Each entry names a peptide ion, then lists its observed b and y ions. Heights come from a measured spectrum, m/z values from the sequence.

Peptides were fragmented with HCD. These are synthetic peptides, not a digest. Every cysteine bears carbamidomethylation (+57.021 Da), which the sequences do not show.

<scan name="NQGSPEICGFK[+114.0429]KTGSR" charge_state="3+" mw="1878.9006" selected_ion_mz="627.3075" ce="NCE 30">
<MZ>747.3801 819.4069 243.1088 790.8961 634.3324 577.7904 1154.5735 994.5428 420.2201 387.1623 548.3151 698.8537 300.1302 319.1725 497.7751 790.4530 175.1190 883.4362 937.5214 1267.6576 395.7301 469.2643</MZ>
<h>100 88 27 21 18 14 11 10 7 6 6 6 4 4 4 4 3 3 2 2 1 1</h>
<annotation>"y12++" "y14++" "b2" "y13++" "y10++" "y9++" "y9" "y8" "y4" "b4" "y5" "y11++" "b3" "y3" "y8++" "y6" "y1" "y15++" "y7" "y10" "y6++" "y7++"</annotation>
</scan>

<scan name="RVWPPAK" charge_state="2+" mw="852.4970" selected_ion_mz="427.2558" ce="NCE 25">
<MZ>707.3987 270.1581 147.1128 442.2561 412.2554 315.2027 539.3089 318.6844 598.3348 218.1499 354.2030</MZ>
<h>100 72 66 62 48 23 17 8 4 2 2</h>
<annotation>"b6" "b4++" "y1" "b3" "y4" "y3" "b4" "b5++" "y5" "y2" "b6++"</annotation>
</scan>

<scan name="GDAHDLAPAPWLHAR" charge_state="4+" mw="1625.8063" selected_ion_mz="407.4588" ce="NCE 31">
<MZ>390.2192 496.2990 779.4311 682.3784 383.2150 609.2627 496.1786 425.7378 680.2998 175.1190 316.5118 246.1561 341.6928 850.4683 381.1517 474.2641 173.0557 192.1111 389.1799 248.5930</MZ>
<h>100 57 55 49 33 28 26 14 13 12 12 9 7 7 5 4 3 3 2 1</h>
<annotation>"y6++" "y4" "y6" "y5" "y3" "b6" "b5" "y7++" "b7" "y1" "y8+++" "y2" "y5++" "y7" "b4" "y8++" "b2" "y3++" "b8++" "b5++"</annotation>
</scan>

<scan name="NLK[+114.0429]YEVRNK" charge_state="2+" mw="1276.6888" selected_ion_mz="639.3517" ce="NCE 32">
<MZ>261.1557 808.4312 1050.5691 470.2722 525.7881 582.3302 147.1128 516.3253 645.3679 417.2568 1131.5906 228.1343</MZ>
<h>100 94 53 38 34 32 27 26 25 14 13 11</h>
<annotation>"y2" "y6" "y7" "b3" "y7++" "y8++" "y1" "y4" "y5" "y3" "b8" "b2"</annotation>
</scan>

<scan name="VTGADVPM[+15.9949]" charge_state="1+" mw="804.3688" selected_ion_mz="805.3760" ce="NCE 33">
<MZ>263.1060 444.2089 166.0532 543.2773 201.1234 362.1744 329.1819</MZ>
<h>100 17 8 4 3 3 2</h>
<annotation>"y2" "b5" "y1" "b6" "b2" "y3" "b4"</annotation>
</scan>